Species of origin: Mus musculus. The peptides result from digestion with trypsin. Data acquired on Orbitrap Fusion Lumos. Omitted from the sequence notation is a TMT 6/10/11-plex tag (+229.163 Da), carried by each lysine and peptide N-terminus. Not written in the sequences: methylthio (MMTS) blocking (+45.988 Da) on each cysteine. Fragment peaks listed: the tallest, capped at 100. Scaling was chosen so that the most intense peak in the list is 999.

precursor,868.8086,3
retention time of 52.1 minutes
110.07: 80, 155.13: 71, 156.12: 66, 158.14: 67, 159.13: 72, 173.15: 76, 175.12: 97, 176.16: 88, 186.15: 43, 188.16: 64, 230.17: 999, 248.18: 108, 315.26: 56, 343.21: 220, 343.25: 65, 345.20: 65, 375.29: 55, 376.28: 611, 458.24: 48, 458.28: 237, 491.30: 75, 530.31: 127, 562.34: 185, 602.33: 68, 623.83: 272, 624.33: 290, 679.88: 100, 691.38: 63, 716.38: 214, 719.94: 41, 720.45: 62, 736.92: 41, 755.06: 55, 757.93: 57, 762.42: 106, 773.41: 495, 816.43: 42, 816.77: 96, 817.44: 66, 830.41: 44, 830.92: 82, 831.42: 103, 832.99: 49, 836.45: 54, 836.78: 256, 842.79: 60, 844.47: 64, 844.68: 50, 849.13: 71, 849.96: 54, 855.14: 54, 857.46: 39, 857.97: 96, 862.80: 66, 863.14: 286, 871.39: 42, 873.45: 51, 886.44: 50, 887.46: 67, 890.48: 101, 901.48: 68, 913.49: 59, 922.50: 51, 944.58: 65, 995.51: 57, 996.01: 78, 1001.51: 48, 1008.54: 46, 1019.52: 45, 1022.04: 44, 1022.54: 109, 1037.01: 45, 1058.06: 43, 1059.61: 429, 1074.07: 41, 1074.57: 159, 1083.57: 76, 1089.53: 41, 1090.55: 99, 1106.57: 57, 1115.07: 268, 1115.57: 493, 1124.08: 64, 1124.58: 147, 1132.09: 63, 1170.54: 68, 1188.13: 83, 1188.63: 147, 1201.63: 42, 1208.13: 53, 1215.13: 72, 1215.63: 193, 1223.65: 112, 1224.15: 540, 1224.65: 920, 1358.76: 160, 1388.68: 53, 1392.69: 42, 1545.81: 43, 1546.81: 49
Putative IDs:
  LDKEN(deam)AIDRAEQAEADK | 50%
  LDKEN(deam)ALDRAEQAEADK | 50%
I/L variants: identical fragment masses.
Neutral mass: 2603.404 Da
Fragment assignments (first sequence): [(230.17, "cleaved tag"), (376.28, "y1"), (773.41, "y12++"), (1115.57, "b16++ isotope"), (1059.61, "b5"), (624.33, "y9++ isotope"), (863.14, "p-NH3+++"), (623.83, "y9++"), (1115.07, "b16++"), (458.28, "b2"), (716.38, "y15+++"), (562.34, "y3"), (1358.76, "b8"), (530.31, "b5++"), (762.42, "y5"), (831.42, "y13++ isotope"), (890.48, "y6"), (679.88, "b8++"), (1090.55, "y8"), (857.97, "b11++"), (830.92, "y13++"), (491.30, "y2"), (602.33, "internal DKE"), (862.80, "p-H2O+++"), (944.58, "b4"), (343.25, "b1"), (691.38, "y4"), (913.49, "b12-NH3++"), (1106.57, "b16-NH3++"), (757.93, "b9++"), (315.26, "a1"), (873.45, "y6-NH3"), (886.44, "y14-H2O++"), (1546.81, "y12 isotope"), (1001.51, "y7-H2O"), (1019.52, "y7"), (1022.04, "b14++"), (1545.81, "y12"), (1074.07, "y15++")]